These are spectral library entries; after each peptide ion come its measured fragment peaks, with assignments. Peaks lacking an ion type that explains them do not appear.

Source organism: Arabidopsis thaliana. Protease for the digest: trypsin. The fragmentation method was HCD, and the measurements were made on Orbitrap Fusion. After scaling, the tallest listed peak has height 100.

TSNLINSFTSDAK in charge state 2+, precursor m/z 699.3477
120.080 / 5 = Imm-F
129.102 / 5 = y1-H2O
147.112 / 6 = y1
161.092 / 12 = a2
171.076 / 4 = b2-H2O
189.087 / 13 = b2
200.139 / 21 = y2-H2O
202.082 / 11 = int SN
218.150 / 18 = y2
228.134 / 14 = int NL
275.135 / 5 = a3
285.120 / 12 = b3-H2O
303.130 / 47 = b3
304.116 / 4 = int TSD
315.167 / 12 = y3-H2O
333.178 / 7 = y3
341.219 / 6 = int NLI
388.219 / 21 = a4
398.204 / 7 = b4-H2O
416.214 / 33 = b4
420.209 / 18 = y4
450.198 / 6 = int NSFT
521.257 / 20 = y5
529.301 / 4 = b5
668.325 / 17 = y6
755.357 / 29 = y7
851.390 / 7 = y8-H2O
852.377 / 12 = y8-NH3
869.400 / 100 = y8
964.474 / 6 = y9-H2O
965.458 / 6 = y9-NH3
982.483 / 73 = y9
1095.566 / 18 = y10
1209.610 / 9 = y11
How sure: 99%

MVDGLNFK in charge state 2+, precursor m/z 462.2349
84.080 / 28 = Imm-K-NH3
86.096 / 11 = Imm-L/I
104.053 / 26 = Imm-M
120.080 / 100 = Imm-F
129.102 / 54 = y1-H2O
130.086 / 35 = y1-NH3
147.112 / 80 = y1
203.121 / 48 = a2
231.114 / 11 = b2
346.140 / 12 = b3
408.225 / 9 = y3
453.229 / 15 = precursor-H2O^2
578.329 / 11 = y5
693.356 / 25 = y6
792.425 / 8 = y7
How sure: 99%

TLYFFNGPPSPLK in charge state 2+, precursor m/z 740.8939
120.080 / 21 = Imm-F
129.102 / 25 = y1-H2O
136.075 / 64 = Imm-Y
147.112 / 13 = y1
183.149 / 7 = int PL-CO
187.144 / 100 = a2
211.144 / 9 = int PL
215.139 / 55 = b2
283.145 / 30 = int YF-CO
311.140 / 16 = int YF
357.250 / 19 = y3
378.203 / 24 = b3
541.340 / 7 = y5
638.390 / 49 = y6
695.411 / 42 = y7
792.426 / 14 = y8-NH3
809.455 / 46 = y8
939.501 / 13 = y9-NH3
956.524 / 68 = y9
1086.573 / 6 = y10-NH3
1103.593 / 50 = y10
1249.632 / 8 = y11-NH3
1266.659 / 39 = y11
How sure: 99%